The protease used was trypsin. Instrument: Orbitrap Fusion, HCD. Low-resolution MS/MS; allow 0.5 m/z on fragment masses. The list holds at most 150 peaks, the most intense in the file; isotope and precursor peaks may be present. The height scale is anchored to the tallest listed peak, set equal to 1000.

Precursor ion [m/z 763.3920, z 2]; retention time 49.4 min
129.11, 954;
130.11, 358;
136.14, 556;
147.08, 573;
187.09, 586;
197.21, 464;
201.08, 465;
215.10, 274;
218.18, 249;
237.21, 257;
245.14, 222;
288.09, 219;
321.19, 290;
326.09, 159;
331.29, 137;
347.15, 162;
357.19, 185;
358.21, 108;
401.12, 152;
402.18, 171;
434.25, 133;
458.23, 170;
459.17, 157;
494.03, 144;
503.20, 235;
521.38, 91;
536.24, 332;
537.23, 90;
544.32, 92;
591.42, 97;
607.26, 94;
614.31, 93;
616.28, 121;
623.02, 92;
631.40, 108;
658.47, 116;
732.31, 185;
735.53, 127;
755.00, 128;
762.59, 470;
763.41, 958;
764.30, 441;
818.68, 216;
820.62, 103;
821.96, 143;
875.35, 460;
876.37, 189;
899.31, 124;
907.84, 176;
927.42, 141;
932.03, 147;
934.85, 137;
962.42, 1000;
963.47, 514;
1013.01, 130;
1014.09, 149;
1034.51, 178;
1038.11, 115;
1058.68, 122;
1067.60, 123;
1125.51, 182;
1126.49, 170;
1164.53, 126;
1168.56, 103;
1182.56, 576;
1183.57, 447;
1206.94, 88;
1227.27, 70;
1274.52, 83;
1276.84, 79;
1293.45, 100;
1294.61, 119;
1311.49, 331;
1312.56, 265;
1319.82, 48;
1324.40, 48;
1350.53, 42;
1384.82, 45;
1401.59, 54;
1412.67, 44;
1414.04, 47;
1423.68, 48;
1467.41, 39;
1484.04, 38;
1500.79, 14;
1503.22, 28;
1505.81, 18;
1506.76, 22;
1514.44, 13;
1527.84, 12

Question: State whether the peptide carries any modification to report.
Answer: No modification to report.

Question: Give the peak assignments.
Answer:
y1	147.08
y2	218.18
y3	331.29
y4	402.18
y5	503.20
y6	616.28
y9	875.35
y10	962.42
y11	1125.51
y12	1182.56
y13	1311.49
y14	1412.67
b2	215.10
b4	401.12
y1-H2O	129.11
y2-NH3	201.08
y12-H2O	1164.53
b3-H2O	326.09
a2	187.09
a5	536.24
Y immonium	136.14
y9 iso1	876.37
y10 iso1	963.47
y12 iso1	1183.57
y13 iso1	1312.56

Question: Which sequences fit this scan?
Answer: LTEGYSGSDITALAK
Match confidence: very high, 99%
Other contenders: none in contention

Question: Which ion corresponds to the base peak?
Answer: Assignment for m/z 962.42: y10, i.e. the last 10 residues (SGSDITALAK), charge 1+.

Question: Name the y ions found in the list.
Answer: y1, y2, y3, y4, y5, y6, y9, y10, y11, y12, y13 and y14.

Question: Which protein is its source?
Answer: Spastin (spast, Q6AZT2), residues 524 to 538; it is shared, with other genes numbering 2.